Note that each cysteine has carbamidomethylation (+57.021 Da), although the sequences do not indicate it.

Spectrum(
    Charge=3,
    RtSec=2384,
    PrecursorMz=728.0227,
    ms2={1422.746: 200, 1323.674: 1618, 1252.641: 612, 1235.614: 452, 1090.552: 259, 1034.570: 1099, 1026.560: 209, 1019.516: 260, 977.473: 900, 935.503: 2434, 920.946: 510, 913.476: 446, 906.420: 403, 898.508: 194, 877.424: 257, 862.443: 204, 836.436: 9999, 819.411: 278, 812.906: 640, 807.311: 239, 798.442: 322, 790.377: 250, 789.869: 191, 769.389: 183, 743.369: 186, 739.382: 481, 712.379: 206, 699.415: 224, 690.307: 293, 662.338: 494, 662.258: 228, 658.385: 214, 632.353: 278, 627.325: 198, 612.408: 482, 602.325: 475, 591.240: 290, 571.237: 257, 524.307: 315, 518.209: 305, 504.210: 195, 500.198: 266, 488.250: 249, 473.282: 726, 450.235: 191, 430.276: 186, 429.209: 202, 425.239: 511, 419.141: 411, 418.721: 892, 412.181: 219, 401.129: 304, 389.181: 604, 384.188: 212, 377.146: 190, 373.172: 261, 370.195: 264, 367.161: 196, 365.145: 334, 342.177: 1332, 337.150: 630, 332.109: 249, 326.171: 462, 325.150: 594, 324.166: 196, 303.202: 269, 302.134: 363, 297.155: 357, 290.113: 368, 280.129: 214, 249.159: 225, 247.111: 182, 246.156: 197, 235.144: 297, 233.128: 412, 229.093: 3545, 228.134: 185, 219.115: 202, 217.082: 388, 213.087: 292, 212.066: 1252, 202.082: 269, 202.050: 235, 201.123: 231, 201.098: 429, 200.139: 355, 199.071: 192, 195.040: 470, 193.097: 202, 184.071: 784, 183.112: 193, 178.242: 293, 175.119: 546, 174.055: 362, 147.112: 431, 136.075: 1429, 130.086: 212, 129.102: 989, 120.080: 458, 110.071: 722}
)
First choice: NNLSESDVAW[Dioxidation]VVPHEANLR
Probability correct: 0.90
Other contenders: none
Modifications: dioxidation on W10 | Chemical formula: C93H144N28O33 | Mass error: +0.6 ppm | Share of listed intensity explained: 64% | Protein: Beta-ketoacyl-[acyl-carrier-protein] synthase III (fabH, A0A2A6EH02) | Taxon: Prevotella intermedia | Measured neutral mass: 2181.046 Da
Labelled peaks:
175.119: y1
473.282: y4
602.325: y5
739.382: y6
370.195: y6++
836.436: y7
418.721: y7++
935.503: y8
1034.570: y9
1252.641: y10
1323.674: y11
662.338: y11++
1422.746: y12
769.389: y13++
812.906: y14++
877.424: y15++
920.946: y16++
229.093: b2
342.177: b3
429.209: b4
819.411: y7-NH3
1235.614: y10-NH3
212.066: b2-NH3
324.166: b3-H2O
325.150: b3-NH3
412.181: b4-NH3
201.098: a2
183.112: int. LS-H2O
199.071: int. SE-H2O
200.139: int. NL-CO
201.123: int. LS
217.082: int. SE
228.134: int. NL
290.113: int. AW[Dioxidation]
302.134: int. SDV
332.109: int. ESD
373.172: int. SDVA
389.181: int. VAW[Dioxidation]
419.141: int. SESD
488.250: int. VAW[Dioxidation]V
504.210: int. DVAW[Dioxidation]
110.071: imm H

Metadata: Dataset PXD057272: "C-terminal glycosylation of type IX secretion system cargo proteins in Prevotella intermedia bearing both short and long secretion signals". Species: Prevotella intermedia ATCC 25611 = DSM 20706. Conditions of this sample: strain: ATCC 25611; medium: brain-heart infusion and tryptic soy broth with hemin, vitamin K and cysteine; time: 24 h growth. Digestion enzyme: trypsin. The instrument in this experiment was Orbitrap Fusion Lumos.